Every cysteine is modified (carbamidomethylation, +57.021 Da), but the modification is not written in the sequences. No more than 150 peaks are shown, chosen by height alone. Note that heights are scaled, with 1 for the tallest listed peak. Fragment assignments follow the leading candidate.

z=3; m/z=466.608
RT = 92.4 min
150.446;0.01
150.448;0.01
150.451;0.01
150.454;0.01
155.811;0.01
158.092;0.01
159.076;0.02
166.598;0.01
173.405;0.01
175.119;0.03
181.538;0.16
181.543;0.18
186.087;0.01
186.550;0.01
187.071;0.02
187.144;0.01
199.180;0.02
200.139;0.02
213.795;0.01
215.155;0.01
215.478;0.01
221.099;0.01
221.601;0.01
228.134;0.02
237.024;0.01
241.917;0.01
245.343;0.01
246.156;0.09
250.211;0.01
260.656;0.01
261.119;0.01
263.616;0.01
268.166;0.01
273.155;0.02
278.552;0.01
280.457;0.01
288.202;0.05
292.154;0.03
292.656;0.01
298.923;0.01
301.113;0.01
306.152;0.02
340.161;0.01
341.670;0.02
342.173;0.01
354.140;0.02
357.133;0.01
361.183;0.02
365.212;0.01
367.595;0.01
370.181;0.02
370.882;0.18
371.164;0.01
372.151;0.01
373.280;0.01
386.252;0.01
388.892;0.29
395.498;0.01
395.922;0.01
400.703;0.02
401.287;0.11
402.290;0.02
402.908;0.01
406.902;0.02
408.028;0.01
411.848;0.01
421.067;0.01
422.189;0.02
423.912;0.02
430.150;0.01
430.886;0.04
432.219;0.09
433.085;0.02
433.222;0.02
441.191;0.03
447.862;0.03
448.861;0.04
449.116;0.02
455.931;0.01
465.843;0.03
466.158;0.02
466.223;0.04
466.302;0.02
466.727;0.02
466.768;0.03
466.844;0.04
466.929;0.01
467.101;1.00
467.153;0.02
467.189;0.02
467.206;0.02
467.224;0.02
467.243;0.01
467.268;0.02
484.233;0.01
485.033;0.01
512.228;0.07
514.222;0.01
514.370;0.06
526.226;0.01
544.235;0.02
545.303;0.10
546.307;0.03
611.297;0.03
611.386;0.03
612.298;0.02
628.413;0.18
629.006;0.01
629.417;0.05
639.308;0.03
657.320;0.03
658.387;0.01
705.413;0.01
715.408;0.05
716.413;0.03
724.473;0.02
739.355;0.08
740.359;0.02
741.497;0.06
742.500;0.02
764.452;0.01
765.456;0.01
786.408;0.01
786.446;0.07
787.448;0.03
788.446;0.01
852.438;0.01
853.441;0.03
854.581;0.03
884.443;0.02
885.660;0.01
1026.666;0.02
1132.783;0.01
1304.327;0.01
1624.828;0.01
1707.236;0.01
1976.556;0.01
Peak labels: y_1 (175.119), y_2 (288.202), y_3 (401.287), y_4 (514.370), y_5 (628.413), y_6 (741.497), y_7 (854.581), y_9 (1026.666), b_2 (187.071), b_4 (372.151), b_6 (544.235), b_7 (657.320), b_9 (884.443), y_1-NH3 (158.092), y_5-NH3 (611.386), y_6-NH3 (724.473), b_4-H2O (354.140), b_6-H2O (526.226), b_7-H2O (639.308), a_2 (159.076), DGQ internal (301.113), y_3 M+1 (402.290), y_5 M+1 (629.417), y_6 M+1 (742.500)
Top hit: ADGQATLLNLLLR
How sure: very high
Mods: none
Molecular formula: C61H108N18O19
Theoretical neutral mass: 1396.8038 Da
Cleavages seen: 9 of 12
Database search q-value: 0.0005
From protein: 26S proteasome non-ATPase regulatory subunit 3 (PSMD3, O43242)
Residues: 244-256
Precursor neutral mass: 1396.802 Da
Peptide ends: one end was not made by the enzyme
Order not fixed by the main ion series: A1-D2, G3-Q4, A5-T6

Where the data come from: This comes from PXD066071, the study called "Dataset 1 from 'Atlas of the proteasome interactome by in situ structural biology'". Sample organism: Homo sapiens. Experimental condition: treatment: in situ SDA crosslinking with UV; fraction: SEC fraction 9. The peptides come from proteins digested with trypsin. The instrument was Orbitrap Eclipse.